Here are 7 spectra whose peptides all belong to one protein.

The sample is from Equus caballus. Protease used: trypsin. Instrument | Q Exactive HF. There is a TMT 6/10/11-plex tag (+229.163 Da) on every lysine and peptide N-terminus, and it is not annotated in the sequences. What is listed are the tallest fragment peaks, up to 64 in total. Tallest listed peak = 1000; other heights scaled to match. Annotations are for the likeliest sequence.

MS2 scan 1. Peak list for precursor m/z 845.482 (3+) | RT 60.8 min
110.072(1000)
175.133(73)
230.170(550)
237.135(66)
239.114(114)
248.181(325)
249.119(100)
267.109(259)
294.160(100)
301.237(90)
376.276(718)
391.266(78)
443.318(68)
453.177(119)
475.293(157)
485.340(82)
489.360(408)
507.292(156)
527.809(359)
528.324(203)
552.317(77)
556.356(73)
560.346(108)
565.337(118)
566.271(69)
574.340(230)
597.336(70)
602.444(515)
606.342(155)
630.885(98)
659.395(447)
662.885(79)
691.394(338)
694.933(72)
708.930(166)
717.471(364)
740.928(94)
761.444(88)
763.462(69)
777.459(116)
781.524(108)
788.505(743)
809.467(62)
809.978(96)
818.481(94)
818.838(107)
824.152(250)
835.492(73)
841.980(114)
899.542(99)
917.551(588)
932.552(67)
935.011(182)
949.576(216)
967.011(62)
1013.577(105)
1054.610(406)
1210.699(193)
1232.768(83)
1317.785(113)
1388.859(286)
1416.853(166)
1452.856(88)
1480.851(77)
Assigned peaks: [(376.276, "y1+ +K"), (489.360, "y2+ +L"), (602.444, "y3+ +L"), (717.471, "y4+ +D"), (788.505, "y5+ +A"), (917.551, "y6+ +E"), (1054.610, "y7+ +H"), (527.809, "y7++"), (1210.699, "y9+ +GV"), (761.444, "y12++ +PTL"), (485.340, "b2+ +VR"), (899.542, "b6+"), (1013.577, "b7+ +N"), (507.292, "b7++"), (606.342, "b9++ +PT"), (662.885, "b10++ +L"), (691.394, "b11++ +G"), (1480.851, "b12+ +V"), (740.928, "b12++"), (967.011, "b16++"), (949.576, "b7-CH4SO+"), (597.336, "b9-H2O++"), (1317.785, "b11-CH4SO+"), (1416.853, "b12-CH4SO+"), (1452.856, "a12+"), (824.152, "p-CH4SO+++"), (237.135, "internal VH"), (239.114, "internal HE-CO"), (267.109, "internal HE"), (453.177, "internal HEAD"), (110.072, "H immonium"), (230.170, "cleaved tag")]
Ranked matches:
- VRAPM(+15.99)VNPTLGVHEADLLK [0.99]

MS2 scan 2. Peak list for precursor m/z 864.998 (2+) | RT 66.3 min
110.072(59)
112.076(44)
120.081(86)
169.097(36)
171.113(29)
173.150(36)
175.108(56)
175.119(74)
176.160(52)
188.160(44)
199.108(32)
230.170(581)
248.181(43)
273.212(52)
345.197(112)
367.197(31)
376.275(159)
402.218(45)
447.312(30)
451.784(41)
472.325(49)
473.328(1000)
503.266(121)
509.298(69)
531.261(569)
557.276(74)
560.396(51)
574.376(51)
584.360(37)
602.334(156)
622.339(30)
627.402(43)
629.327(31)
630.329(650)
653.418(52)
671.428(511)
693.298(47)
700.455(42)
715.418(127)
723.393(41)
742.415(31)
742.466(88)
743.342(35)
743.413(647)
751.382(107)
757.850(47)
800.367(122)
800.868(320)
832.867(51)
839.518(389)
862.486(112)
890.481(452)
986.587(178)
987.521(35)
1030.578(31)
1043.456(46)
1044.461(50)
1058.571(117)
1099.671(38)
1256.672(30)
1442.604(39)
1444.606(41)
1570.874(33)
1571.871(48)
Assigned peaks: [(376.275, "y1+ +K"), (473.328, "y2+ +P"), (574.376, "y3+ +T"), (671.428, "y4+ +P"), (742.466, "y5+ +A"), (839.518, "y6+ +P"), (986.587, "y7+ +F"), (1099.671, "y8+ +I"), (345.197, "b1+ +D"), (402.218, "b2+ +G"), (531.261, "b3+ +E"), (630.329, "b4+ +V"), (743.413, "b5+ +I"), (890.481, "b6+ +F"), (1058.571, "b8+ +PA"), (1256.672, "b10+ +PT"), (653.418, "y4-H2O+"), (503.266, "a3+"), (602.334, "a4+"), (715.418, "a5+"), (862.486, "a6+"), (1030.578, "a8+"), (169.097, "internal PA"), (171.113, "internal PT-CO"), (199.108, "internal PT"), (367.197, "internal PAPT"), (120.081, "F immonium"), (230.170, "cleaved tag")]
Ranked matches:
- DGEVIFPAPTPK [0.99]

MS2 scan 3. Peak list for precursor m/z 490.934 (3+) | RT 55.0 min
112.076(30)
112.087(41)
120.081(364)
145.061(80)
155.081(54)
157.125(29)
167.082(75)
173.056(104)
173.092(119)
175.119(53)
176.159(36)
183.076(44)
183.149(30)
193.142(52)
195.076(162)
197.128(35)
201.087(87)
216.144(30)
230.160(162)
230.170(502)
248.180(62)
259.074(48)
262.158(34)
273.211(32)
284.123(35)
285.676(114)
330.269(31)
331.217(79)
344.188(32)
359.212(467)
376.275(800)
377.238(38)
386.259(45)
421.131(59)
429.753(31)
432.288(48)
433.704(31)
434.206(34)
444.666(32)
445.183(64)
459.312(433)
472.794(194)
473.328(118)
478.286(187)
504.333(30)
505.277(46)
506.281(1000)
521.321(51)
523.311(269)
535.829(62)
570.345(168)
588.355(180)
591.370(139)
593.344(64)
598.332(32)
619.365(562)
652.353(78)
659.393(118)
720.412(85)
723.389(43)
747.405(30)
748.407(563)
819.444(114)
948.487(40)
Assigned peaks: [(376.275, "y1+ +K"), (523.311, "y2+ +M(+15.99)"), (262.158, "y2++"), (652.353, "y3+ +E"), (723.389, "y4+ +A"), (359.212, "b1+ +E"), (506.281, "b2+ +F"), (619.365, "b3+ +I"), (748.407, "b4+ +E"), (819.444, "b5+ +A"), (948.487, "b6+ +E"), (459.312, "y2-CH4SO+"), (230.160, "y2-CH4SO++"), (588.355, "y3-CH4SO+"), (659.393, "y4-CH4SO+"), (331.217, "a1+"), (478.286, "a2+"), (591.370, "a3+"), (720.412, "a4+"), (173.092, "internal EA-CO"), (183.076, "internal EA-H2O"), (201.087, "internal EA"), (120.081, "F immonium"), (230.170, "cleaved tag")]
Ranked matches:
- EFIEAEM(+15.99)K [0.99]

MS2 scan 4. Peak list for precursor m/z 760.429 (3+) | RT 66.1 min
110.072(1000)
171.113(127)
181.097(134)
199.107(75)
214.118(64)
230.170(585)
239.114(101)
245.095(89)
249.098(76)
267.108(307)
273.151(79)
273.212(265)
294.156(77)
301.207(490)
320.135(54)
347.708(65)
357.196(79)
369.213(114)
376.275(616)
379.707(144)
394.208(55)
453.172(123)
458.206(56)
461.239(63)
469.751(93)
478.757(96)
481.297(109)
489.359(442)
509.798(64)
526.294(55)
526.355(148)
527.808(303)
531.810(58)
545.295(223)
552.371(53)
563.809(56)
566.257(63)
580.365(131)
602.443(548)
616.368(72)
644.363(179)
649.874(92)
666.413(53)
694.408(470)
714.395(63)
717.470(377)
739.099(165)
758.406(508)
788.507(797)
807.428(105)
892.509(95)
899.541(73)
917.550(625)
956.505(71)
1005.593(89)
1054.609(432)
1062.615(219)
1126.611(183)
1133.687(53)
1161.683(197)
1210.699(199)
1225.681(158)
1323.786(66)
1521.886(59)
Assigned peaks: [(376.275, "y1+ +K"), (489.359, "y2+ +L"), (602.443, "y3+ +L"), (717.470, "y4+ +D"), (788.507, "y5+ +A"), (917.550, "y6+ +E"), (1054.609, "y7+ +H"), (527.808, "y7++"), (1210.699, "y9+ +GV"), (1323.786, "y10+ +L"), (1521.886, "y12+ +PT"), (301.207, "b1+ +A"), (545.295, "b3+ +PM(+15.99)"), (644.363, "b4+ +V"), (758.406, "b5+ +N"), (956.505, "b7+ +PT"), (1126.611, "b9+ +LG"), (1225.681, "b10+ +V"), (899.541, "y6-H2O+"), (481.297, "b3-CH4SO+"), (580.365, "b4-CH4SO+"), (694.408, "b5-CH4SO+"), (892.509, "b7-CH4SO+"), (1005.593, "b8-CH4SO+"), (1062.615, "b9-CH4SO+"), (1161.683, "b10-CH4SO+"), (273.212, "a1+"), (616.368, "a4+"), (739.099, "p-CH4SO+++"), (171.113, "internal LG"), (181.097, "internal PT-H2O"), (199.107, "internal PT"), (214.118, "internal VN"), (239.114, "internal HE-CO"), (245.095, "internal PM(+15.99)"), (249.098, "internal HE-H2O"), (267.108, "internal HE"), (294.156, "internal GVH"), (369.213, "internal PTLG"), (453.172, "internal HEAD"), (458.206, "internal PM(+15.99)VN"), (110.072, "H immonium"), (230.170, "cleaved tag")]
Ranked matches:
- APM(+15.99)VNPTLGVHEADLLK [0.99]

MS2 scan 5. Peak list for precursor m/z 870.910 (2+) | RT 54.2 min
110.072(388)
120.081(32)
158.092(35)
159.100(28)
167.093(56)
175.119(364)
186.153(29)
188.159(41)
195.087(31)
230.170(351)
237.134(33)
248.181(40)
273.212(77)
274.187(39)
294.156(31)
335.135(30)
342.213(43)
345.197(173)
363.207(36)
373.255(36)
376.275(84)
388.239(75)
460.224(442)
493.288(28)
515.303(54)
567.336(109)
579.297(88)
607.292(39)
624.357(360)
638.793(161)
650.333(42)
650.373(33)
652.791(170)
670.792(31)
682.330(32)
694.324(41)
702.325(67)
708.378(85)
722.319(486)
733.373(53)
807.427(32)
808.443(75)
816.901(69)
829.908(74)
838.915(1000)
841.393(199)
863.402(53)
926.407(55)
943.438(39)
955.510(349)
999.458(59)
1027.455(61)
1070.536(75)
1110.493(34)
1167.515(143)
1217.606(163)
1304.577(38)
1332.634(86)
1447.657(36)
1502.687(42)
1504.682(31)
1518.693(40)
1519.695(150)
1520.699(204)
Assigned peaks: [(175.119, "y1+ +R"), (274.187, "y2+ +V"), (373.255, "y3+ +V"), (567.336, "y5+ +GH"), (345.197, "b1+ +D"), (460.224, "b2+ +D"), (607.292, "b3+ +F"), (722.319, "b4+ +D"), (926.407, "b6+ +FG"), (1027.455, "b7+ +T"), (158.092, "y1-NH3+"), (493.288, "y4-NH3+"), (650.373, "y6-CH4SO+"), (808.443, "y8-CH4SO+"), (955.510, "y9-CH4SO+"), (1070.536, "y10-CH4SO+"), (1217.606, "y11-CH4SO+"), (1332.634, "y12-CH4SO+"), (1110.493, "b8-CH4SO+"), (1167.515, "b9-CH4SO+"), (1304.577, "b10-CH4SO+"), (579.297, "a3+"), (694.324, "a4+"), (999.458, "a7+"), (838.915, "p-CH4SO++"), (294.156, "internal GHV"), (110.072, "H immonium"), (120.081, "F immonium"), (230.170, "cleaved tag")]
Ranked matches:
- DDFDFGTM(+15.99)GHVVR [0.99]

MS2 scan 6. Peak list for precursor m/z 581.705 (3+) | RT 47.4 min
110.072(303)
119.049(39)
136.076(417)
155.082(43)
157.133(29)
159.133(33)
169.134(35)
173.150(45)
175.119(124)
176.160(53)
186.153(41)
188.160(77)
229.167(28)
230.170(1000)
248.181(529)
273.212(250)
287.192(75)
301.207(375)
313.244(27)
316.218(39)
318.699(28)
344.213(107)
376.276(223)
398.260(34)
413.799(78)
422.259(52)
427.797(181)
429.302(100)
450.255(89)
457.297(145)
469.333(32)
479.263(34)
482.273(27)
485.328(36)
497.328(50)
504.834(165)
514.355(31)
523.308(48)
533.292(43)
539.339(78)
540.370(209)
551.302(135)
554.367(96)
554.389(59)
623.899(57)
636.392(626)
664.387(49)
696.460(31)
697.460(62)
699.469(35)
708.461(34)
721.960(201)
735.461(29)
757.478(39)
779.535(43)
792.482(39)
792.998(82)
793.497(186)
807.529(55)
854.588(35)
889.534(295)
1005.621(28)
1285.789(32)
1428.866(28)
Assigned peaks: [(376.276, "y1+ +K"), (539.339, "y2+ +Y"), (636.392, "y3+ +P"), (318.699, "y3++"), (735.461, "y4+ +V"), (792.482, "y5+ +G"), (889.534, "y6+ +P"), (623.899, "y7++ +K"), (721.960, "y9++ +PV"), (301.207, "b1+ +A"), (398.260, "b2+ +P"), (497.328, "b3+ +V"), (854.588, "b4+ +K"), (427.797, "b4++"), (504.834, "b6++ +PG"), (554.367, "b7++ +V"), (273.212, "a1+"), (469.333, "a3+"), (155.082, "internal PG"), (554.389, "internal PVK"), (708.461, "internal PVKPG"), (807.529, "internal PVKPGV"), (136.076, "Y immonium"), (230.170, "cleaved tag")]
Ranked matches:
- APVKPGVPYK [0.99]

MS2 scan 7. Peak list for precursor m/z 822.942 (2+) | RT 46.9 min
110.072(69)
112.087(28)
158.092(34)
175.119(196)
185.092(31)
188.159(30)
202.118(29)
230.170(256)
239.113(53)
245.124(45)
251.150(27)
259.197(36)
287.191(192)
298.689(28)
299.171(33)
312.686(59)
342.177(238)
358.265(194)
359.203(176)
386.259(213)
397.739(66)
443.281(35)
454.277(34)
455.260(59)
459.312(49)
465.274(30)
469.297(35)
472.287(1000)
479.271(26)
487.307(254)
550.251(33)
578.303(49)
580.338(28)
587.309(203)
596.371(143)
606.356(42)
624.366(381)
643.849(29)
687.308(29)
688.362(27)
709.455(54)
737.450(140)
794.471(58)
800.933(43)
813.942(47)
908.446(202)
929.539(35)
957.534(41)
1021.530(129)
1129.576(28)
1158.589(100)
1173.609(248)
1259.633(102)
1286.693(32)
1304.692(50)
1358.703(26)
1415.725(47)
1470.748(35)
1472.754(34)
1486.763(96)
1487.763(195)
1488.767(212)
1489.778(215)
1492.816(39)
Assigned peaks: [(175.119, "y1+ +R"), (359.203, "y3+ +PS"), (472.287, "y4+ +L"), (587.309, "y5+ +D"), (688.362, "y6+ +T"), (908.446, "y8+ +GY"), (1021.530, "y9+ +I"), (1158.589, "y10+ +H"), (1259.633, "y11+ +T"), (1358.703, "y12+ +V"), (287.191, "b1+ +G"), (386.259, "b2+ +V"), (487.307, "b3+ +T"), (624.366, "b4+ +H"), (737.450, "b5+ +I"), (794.471, "b6+ +G"), (397.739, "b6++"), (957.534, "b7+ +Y"), (479.271, "b7++"), (1173.609, "b9+ +TD"), (1286.693, "b10+ +L"), (643.849, "b10++"), (158.092, "y1-NH3+"), (245.124, "y2-NH3+"), (342.177, "y3-NH3+"), (454.277, "y4-H2O+"), (455.260, "y4-NH3+"), (469.297, "b3-H2O+"), (606.356, "b4-H2O+"), (578.303, "b9-H2O++"), (259.197, "a1+"), (358.265, "a2+"), (459.312, "a3+"), (596.371, "a4+"), (709.455, "a5+"), (929.539, "a7+"), (813.942, "p-H2O++"), (185.092, "internal PS"), (239.113, "internal TH"), (251.150, "internal HI"), (110.072, "H immonium"), (112.087, "R-NH3 immonium"), (230.170, "cleaved tag")]
Ranked matches:
- GVTHIGYTDLPSR [0.99]

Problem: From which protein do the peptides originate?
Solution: NAD(P) transhydrogenase, mitochondrial (NNT, A0A3Q2HMT7).

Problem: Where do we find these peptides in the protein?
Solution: APVKPGVPYK (48-57), VRAPMVNPTLGVHEADLLK (130-148), APMVNPTLGVHEADLLK (132-148), EFIEAEMK (297-304), GVTHIGYTDLPSR (369-381), DDFDFGTMGHVVR (414-426), DGEVIFPAPTPK (433-444).

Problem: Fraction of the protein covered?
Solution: Covered: 75 of 1129 residues = 7%.